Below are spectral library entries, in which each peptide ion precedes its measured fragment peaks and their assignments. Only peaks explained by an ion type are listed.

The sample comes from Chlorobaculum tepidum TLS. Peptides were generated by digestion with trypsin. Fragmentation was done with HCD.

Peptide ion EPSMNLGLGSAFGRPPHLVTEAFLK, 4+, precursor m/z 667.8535
913.999 100 y_17++, 806.454 68 y_14++, 296.124 62 b_3-H2O+, 999.052 46 y_19++, 841.971 41 y_15++, 732.919 35 y_13++
654.292 31 b_6-H2O+, 209.092 31 b_2-H2O+, 885.488 31 y_16++, 708.392 31 y_6+, 228.134 28 NL internal, 333.123 28 SMN internal
200.139 28 NL-CO internal, 260.197 21 y_2+, 191.085 21 SM-CO internal, 541.208 20 b_5-H2O+, 920.545 19 y_8+, 478.302 16 y_4+
970.539 14 y_18++, 219.080 14 SM internal, 285.156 14 NLG internal, 609.669 14 y_17+++, 407.266 14 y_3+, 1251.709 12 y_11+
729.323 12 b_7+, 711.312 11 b_7-H2O+, 246.090 11 MN internal, 427.165 10 b_4-H2O+, 904.993 9 y_17-H2O++, 302.135 9 TEA internal
183.113 7 VT-H2O internal, 704.399 7 y_20+++ 13C, 590.996 7 y_16+++ 13C, 677.360 6 PHLVTE internal, 626.357 6 y_11++, 607.345 6 y_5+
199.108 6 a_2+, 712.302 5 b_7-NH3+, 590.661 5 y_16+++, 430.175 5 PSMN internal, 559.216 4 b_5+, 201.123 4 VT internal
704.063 4 y_20+++, 990.044 4 y_19-H2O++, 561.651 4 y_15+++
Estimated probability: 0.99

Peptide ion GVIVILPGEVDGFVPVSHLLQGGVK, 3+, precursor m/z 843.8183
1134.662 100 y_11+, 270.181 69 b_3+, 369.250 47 b_4+, 284.124 36 PGE internal, 213.160 27 VI internal, 498.220 25 PGEVD internal
383.193 23 PGEV internal, 968.020 20 y_19++, 482.334 19 b_5+, 185.165 19 VI-CO internal, 1233.730 18 y_12+, 341.255 15 a_4+
938.542 14 y_9+, 1437.818 14 y_14+, 1552.847 13 y_15+, 601.367 12 y_6+, 714.451 10 y_7+, 360.225 9 y_4+
851.508 8 y_8+, 454.339 8 a_5+, 326.244 8 IVI internal, 534.303 7 PVSHL internal, 647.388 7 PVSHLL internal, 567.836 7 y_11++
488.283 6 y_5+, 419.193 6 VDGF internal, 320.124 6 DGF internal, 1024.562 5 y_20++, 1380.796 5 y_13+, 1116.651 4 y_11-H2O+
227.175 4 IL internal, 397.208 4 LPGE internal, 199.180 4 IL-CO internal, 1651.917 4 y_16+, 421.219 4 PVSH internal, 959.524 3 y_19-H2O++ 13C
1037.608 3 y_10+, 555.242 3 PGEVDG internal, 324.228 3 ILP internal, 211.144 3 LP internal, 595.418 3 b_6+, 471.257 3 y_5-NH3+
242.150 3 LQ internal, 1935.037 3 y_19+, 304.163 3 GFV internal, 338.181 3 SHL internal, 229.118 2 EV internal, 197.128 2 VP internal
286.140 2 GEV internal, 959.015 2 y_19-H2O++, 1837.972 2 y_18+, 183.149 2 LP-CO internal, 719.418 2 y_14++, 303.203 2 y_3+
Estimated probability: 0.99

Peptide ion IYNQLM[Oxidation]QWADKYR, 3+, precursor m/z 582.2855
249.160 100 a_2+, 1049.524 89 y_8-CH4SO+, 652.342 58 y_5+, 373.186 58 b_3-H2O+, 838.422 53 y_6+, 734.854 50 y_11++
702.852 41 y_11-CH4SO++, 466.278 40 y_3+, 966.475 38 y_7+, 277.155 30 b_2+, 338.181 29 y_2+, 1113.515 25 y_8+
816.388 23 y_12++, 669.325 22 y_10-NH3++, 613.806 21 y_9++, 1226.606 20 y_9+, 668.828 20 y_10-H2O++, 784.383 16 y_12-CH4SO++
Estimated probability: 0.99

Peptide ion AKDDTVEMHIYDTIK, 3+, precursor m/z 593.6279
889.477 100 y_7+, 790.367 96 y_13++, 639.335 96 y_5+, 1149.560 89 y_9+, 752.420 65 y_6+, 781.359 63 y_13-H2O++
200.139 62 b_2+, 332.108 55 DDT internal, 260.196 41 y_2+, 361.245 38 y_3+, 445.243 37 y_7++, 514.231 37 b_9++
890.383 34 b_8+, 1020.516 34 y_8+, 569.947 34 y_14+++, 476.271 31 y_4+, 732.854 29 y_12++, 297.156 29 b_3-H2O+
575.283 28 y_9++, 183.112 27 b_2-NH3+, 675.342 27 y_11++, 413.166 27 b_4-NH3+, 624.817 26 y_10++, 709.815 21 b_12++
314.098 20 DDT-H2O internal, 1027.447 20 b_9+, 759.354 19 b_7+, 510.764 19 y_8++, 330.167 18 TVE internal, 1248.625 18 y_10+
315.166 18 b_3+, 430.192 14 b_4+, 298.140 14 b_3-NH3+
Estimated probability: 0.99